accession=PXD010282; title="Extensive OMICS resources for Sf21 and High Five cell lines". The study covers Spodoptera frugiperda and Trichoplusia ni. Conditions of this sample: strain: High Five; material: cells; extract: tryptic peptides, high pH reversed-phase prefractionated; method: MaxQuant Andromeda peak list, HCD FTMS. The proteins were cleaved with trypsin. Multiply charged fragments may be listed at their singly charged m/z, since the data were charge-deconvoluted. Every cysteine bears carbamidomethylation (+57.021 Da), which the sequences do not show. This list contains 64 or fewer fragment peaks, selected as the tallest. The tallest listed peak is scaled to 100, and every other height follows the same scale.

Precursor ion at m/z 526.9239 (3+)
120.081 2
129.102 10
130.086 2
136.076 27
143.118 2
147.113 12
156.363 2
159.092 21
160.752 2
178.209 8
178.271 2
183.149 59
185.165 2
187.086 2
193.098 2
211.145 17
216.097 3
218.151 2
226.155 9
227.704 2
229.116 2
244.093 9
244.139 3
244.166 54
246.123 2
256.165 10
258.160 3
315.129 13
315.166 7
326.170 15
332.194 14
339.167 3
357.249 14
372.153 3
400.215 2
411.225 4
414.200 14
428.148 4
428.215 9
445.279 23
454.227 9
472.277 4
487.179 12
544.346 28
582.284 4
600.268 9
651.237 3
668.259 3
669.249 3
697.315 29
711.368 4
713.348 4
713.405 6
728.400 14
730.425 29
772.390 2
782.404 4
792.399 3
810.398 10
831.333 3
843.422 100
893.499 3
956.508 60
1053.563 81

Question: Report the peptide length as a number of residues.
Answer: 15 residues long.

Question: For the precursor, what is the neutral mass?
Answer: It comes to 1577.750 Da, via (m/z − 1.00728) × 3.

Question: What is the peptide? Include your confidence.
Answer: NGPSGSEGYWVINAK, probability 0.99

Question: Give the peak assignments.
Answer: y1-H2O = 129.102; y1-NH3 = 130.086; immonium Y = 136.076; y1 = 147.113; immonium W = 159.092; y2 = 218.151; y3-NH3 = 315.166; y3 = 332.194; y4 = 445.279; y5 = 544.346; b8-H2O = 668.259; b8-NH3 = 669.249; y6-NH3 = 713.405; y6 = 730.425; b9-H2O = 831.333; y7 = 893.499